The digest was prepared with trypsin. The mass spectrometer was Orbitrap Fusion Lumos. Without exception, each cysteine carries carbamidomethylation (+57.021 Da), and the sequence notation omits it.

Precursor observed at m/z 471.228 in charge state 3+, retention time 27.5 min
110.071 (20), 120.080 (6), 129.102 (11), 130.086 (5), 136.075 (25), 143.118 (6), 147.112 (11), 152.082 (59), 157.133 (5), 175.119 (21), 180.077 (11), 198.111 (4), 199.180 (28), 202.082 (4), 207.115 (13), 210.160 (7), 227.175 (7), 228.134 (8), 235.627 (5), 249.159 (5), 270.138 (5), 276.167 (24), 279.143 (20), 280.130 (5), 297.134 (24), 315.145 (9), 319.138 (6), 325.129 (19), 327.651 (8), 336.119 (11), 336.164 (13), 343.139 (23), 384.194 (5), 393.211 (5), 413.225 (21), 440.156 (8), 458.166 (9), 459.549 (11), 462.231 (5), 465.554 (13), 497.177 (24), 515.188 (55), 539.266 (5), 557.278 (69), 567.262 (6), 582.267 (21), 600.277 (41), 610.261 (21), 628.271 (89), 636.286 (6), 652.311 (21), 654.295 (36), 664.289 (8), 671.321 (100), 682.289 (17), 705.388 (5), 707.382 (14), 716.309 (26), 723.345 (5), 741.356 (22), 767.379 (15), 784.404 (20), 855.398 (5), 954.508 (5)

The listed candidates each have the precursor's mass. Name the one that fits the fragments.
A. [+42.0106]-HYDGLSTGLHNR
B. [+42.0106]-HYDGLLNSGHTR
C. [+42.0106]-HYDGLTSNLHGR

Best fit: B

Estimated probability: 0.90
Ion assignments: [(110.071, "immonium H"), (136.075, "immonium Y"), (152.082, "a1"), (175.119, "y1"), (180.077, "b1"), (198.111, "y3-H2O(2+)"), (199.180, "int(LL-CO)"), (202.082, "int(NS)"), (207.115, "y3(2+)"), (227.175, "int(LL)"), (228.134, "int(LN)"), (235.627, "y4(2+)"), (270.138, "y5-H2O(2+)"), (276.167, "y2"), (279.143, "y5(2+)"), (315.145, "a2"), (325.129, "b2-H2O"), (327.651, "y6-NH3(2+)"), (336.119, "int(YDG)"), (336.164, "y6(2+)"), (343.139, "b2"), (384.194, "y7-NH3(2+)"), (413.225, "y3"), (440.156, "b3-H2O"), (458.166, "b3"), (465.554, "precursor-NH3(3+)"), (497.177, "b4-H2O"), (515.188, "b4"), (539.266, "y5-H2O"), (557.278, "y5"), (600.277, "a5"), (610.261, "b5-H2O"), (628.271, "b5"), (654.295, "y6-NH3"), (671.321, "y6"), (723.345, "b6-H2O"), (741.356, "b6"), (767.379, "y7-NH3"), (784.404, "y7"), (855.398, "b7"), (954.508, "y9")]